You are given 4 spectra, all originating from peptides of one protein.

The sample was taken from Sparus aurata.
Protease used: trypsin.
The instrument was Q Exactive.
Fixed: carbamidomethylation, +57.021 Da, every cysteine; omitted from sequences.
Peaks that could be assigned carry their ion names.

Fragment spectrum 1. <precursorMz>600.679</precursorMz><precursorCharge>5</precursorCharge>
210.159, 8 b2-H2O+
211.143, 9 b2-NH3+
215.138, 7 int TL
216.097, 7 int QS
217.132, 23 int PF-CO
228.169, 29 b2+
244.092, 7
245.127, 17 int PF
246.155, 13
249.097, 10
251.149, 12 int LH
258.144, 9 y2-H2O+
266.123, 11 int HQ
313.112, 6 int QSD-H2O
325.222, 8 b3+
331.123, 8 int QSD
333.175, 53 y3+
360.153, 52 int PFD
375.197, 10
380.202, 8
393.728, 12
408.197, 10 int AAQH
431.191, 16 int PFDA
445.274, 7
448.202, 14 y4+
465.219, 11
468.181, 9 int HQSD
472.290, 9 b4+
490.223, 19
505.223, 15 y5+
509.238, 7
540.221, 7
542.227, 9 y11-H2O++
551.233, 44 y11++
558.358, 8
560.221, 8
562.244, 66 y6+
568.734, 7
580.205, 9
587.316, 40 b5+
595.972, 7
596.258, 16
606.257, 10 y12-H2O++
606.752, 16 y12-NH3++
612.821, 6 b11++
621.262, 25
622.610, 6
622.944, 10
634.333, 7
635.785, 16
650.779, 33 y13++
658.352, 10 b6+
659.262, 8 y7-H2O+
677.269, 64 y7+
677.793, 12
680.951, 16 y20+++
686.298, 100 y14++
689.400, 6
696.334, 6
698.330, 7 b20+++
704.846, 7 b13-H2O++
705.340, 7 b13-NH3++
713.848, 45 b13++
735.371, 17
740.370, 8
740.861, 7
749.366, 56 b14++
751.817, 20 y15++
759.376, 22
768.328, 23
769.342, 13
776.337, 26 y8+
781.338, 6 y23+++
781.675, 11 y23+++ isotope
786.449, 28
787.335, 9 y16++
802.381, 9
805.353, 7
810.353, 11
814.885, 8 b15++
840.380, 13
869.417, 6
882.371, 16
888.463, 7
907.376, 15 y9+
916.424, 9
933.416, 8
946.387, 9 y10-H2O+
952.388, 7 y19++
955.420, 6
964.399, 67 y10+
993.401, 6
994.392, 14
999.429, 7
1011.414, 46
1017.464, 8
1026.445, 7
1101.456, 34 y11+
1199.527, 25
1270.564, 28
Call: KVPFDASTLHQSDAMAAQHGMVDGGDGEK (almost certain)

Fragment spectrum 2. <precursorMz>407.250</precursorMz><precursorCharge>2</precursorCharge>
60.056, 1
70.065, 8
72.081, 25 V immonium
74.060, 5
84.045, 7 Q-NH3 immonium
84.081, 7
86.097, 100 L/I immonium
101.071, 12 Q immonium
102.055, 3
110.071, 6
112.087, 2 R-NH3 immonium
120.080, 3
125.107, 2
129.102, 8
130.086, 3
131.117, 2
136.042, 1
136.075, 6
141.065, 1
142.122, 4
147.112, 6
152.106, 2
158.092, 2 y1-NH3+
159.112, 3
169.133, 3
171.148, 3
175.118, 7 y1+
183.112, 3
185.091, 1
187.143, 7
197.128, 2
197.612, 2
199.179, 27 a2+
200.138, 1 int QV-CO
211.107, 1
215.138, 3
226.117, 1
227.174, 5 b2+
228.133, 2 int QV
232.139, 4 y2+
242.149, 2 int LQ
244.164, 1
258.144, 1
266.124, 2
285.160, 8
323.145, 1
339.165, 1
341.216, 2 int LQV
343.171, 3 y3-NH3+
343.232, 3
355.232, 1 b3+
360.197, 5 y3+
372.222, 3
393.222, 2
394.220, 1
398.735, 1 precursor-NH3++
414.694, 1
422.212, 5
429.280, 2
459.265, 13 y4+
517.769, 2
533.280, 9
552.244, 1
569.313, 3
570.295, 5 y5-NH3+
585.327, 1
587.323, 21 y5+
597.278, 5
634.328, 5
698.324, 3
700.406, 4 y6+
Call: LLQVQGR (almost certain)

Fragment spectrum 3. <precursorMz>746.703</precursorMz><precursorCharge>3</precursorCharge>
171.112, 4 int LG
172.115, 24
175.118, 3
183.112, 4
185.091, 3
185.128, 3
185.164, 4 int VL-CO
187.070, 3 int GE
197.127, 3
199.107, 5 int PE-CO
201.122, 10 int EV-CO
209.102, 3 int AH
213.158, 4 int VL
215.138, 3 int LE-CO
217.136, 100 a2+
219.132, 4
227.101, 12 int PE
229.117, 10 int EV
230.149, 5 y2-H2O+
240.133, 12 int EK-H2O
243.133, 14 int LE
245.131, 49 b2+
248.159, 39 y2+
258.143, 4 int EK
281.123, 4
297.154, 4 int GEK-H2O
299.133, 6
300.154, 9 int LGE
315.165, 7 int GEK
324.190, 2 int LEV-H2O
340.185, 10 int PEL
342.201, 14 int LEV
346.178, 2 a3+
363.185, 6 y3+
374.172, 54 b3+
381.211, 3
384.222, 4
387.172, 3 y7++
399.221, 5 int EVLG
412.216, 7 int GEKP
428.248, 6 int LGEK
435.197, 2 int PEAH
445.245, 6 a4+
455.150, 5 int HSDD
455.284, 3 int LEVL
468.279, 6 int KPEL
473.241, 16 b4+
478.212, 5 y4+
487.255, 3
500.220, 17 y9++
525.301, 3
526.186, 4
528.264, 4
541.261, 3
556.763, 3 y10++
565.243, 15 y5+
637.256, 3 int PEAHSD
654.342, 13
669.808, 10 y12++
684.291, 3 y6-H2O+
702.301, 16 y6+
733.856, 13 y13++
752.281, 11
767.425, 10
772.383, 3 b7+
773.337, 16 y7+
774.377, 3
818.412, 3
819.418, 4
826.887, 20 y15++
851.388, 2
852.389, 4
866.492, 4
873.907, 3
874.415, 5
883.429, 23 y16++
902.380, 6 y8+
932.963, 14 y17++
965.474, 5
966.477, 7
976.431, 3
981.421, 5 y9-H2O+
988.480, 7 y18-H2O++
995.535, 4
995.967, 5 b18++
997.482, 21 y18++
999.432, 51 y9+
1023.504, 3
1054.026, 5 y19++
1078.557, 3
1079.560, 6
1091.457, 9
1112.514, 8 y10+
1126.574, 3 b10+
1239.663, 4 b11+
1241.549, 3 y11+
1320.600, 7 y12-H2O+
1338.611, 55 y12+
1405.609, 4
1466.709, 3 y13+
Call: MLEVLGEKPELPEAHSDDTK (almost certain)

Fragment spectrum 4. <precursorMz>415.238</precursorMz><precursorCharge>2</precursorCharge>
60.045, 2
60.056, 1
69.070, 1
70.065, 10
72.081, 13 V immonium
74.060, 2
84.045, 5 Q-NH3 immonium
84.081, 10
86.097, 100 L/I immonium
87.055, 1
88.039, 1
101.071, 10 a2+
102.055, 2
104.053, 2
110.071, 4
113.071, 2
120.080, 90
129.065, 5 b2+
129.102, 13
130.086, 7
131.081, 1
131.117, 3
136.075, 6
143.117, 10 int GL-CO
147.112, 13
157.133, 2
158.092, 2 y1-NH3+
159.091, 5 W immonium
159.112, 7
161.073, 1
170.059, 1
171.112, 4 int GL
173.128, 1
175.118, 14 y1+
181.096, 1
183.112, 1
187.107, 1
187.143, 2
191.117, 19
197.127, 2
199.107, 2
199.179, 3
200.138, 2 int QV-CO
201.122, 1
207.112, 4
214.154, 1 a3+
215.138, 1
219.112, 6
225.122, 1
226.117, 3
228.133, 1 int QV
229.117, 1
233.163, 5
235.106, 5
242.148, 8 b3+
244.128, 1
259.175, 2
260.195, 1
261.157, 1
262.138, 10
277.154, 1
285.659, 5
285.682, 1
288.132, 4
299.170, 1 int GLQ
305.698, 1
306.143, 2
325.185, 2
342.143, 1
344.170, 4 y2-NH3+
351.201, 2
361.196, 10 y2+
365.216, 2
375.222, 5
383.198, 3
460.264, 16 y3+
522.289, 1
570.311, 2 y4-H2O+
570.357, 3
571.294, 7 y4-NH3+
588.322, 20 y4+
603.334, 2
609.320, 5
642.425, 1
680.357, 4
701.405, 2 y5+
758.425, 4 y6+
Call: AGLQVWR (almost certain)

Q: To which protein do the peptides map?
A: Gelsolin (GSN, A0A671U3D8).

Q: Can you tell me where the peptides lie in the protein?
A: AGLQVWR (67-73), LLQVQGR (190-196), MLEVLGEKPELPEAHSDDTK (271-290), KVPFDASTLHQSDAMAAQHGMVDGGDGEK (424-452).

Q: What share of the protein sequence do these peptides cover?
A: 63 of 784 amino acid residues (8%).